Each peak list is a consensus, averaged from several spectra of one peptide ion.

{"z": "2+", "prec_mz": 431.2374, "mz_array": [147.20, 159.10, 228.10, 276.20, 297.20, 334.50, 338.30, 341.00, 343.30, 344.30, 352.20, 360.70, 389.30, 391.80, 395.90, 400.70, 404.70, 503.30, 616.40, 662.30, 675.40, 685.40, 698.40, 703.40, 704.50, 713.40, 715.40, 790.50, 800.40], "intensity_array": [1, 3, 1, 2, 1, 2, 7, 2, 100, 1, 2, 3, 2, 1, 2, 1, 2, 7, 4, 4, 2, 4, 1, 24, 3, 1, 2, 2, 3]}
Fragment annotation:
y2	276.20
y3	389.30
y4	503.30
y5	616.40
y6	703.40
y6^2	352.20
y7^2	395.90
b2	159.10
b7	715.40
y6-H2O	685.40
y6-H2O^2	343.30
b3-H2O	228.10
y6+i	704.50
Peptide: ASSLNLEK - 0.99
Modifications: none | Formula: C36H64N10O14 | Share of listed intensity explained: 81% | Bonds covered: 7 of 7 | Source protein: Transaldolase (tal1, O42700) | Protein positions: 267-274 | Species: Schizosaccharomyces pombe | Stretches of unproven order: none

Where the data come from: The specimen is from Schizosaccharomyces pombe. Fragmentation mode: CID. Fragment tolerance: 0.5 m/z.